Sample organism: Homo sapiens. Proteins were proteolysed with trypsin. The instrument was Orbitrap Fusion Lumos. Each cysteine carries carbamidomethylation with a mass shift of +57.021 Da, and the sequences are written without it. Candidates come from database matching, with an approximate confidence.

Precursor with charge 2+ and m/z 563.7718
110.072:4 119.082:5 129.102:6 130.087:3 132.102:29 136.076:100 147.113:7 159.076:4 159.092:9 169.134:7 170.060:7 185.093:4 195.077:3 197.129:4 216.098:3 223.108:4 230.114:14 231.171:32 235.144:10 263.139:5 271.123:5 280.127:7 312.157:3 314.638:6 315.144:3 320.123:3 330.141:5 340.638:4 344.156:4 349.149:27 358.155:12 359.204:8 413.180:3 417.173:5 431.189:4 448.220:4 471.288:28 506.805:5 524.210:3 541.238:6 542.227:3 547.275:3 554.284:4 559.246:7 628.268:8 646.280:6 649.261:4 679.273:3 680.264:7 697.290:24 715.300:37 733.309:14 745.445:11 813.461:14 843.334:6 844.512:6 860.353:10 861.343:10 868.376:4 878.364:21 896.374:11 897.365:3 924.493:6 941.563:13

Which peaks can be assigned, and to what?
mz,ion
132.102,y1 +L
231.171,y2 +V
230.114,b2 +TQ
344.156,b4 +GG
431.189,b5 +S
559.246,b6 +Q
646.280,b7 +S
733.309,b8 +S
896.374,b9 +Y
413.180,b5-H2O
541.238,b6-H2O
628.268,b7-H2O
715.300,b8-H2O
878.364,b9-H2O
868.376,a9
216.098,int SQ
235.144,int YV-CO
263.139,int YV
330.141,int QGGS
136.076,imm(Y)

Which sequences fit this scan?
TQGGSQSSYVL
Reliability: near certain
Close rivals: none

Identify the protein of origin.
Semenogelin-2 (SEMG2, Q02383), residues 186 to 196.

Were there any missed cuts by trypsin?
None present.

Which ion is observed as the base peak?
The ion imm(Y) accounts for m/z 136.076: the immonium ion of tyrosine.

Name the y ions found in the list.
y1 and y2.